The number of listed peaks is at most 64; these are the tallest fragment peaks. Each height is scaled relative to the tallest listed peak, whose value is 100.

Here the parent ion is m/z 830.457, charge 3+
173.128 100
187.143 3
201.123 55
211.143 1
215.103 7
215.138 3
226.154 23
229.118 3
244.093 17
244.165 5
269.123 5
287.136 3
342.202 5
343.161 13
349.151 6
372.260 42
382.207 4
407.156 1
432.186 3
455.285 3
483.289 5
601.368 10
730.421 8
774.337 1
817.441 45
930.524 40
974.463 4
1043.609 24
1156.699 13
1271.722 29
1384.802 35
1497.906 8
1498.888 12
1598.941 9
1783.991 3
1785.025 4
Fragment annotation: 173.128 a2, 187.143 internal TI-CO, 201.123 b2, 215.103 internal VD, 215.138 internal TI, 226.154 internal PK, 229.118 internal LD, 244.093 internal DQ, 269.123 internal GQT-H2O, 287.136 internal GQT, 342.202 internal ILD, 343.161 internal VDQ, 349.151 internal QYG, 372.260 y3, 407.156 internal DQY, 455.285 internal ILDL, 483.289 y4-NH3, 601.368 y5, 817.441 y7, 930.524 y8, 974.463 b9-H2O, 1043.609 y9, 1156.699 y10, 1271.722 y11, 1384.802 y12, 1598.941 y14
Suggested sequence: TVVDQYGQTILDLLLSETQPKK, very high
Mods: none; Molecular formula: C111H185N27O37; Matched intensity: 91%; Bond coverage: 10 of 21; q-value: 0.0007; Observed mass: 2488.349 Da; Order not shown by the fragments: T1-V2, V3-Q8, T9-I10, S16-E17, T18-Q19, P20-K22

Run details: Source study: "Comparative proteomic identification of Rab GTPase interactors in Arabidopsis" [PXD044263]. The sample was prepared from Arabidopsis thaliana. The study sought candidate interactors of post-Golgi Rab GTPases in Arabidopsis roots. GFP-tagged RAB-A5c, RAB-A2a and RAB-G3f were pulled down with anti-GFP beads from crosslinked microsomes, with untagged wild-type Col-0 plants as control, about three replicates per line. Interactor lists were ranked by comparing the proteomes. Sample conditions: strain: Col-0; material: roots; treatment: naphthyl acetic acid; dose: 5 µM; time: 3 days after treatment (17 days growth); medium: 0.3x Murashige and Skoog, 1% sucrose, liquid; extract: anti-GFP co-immunoprecipitation of crosslinked microsomes. The digestion used trypsin. Acquisition instrument: Q Exactive.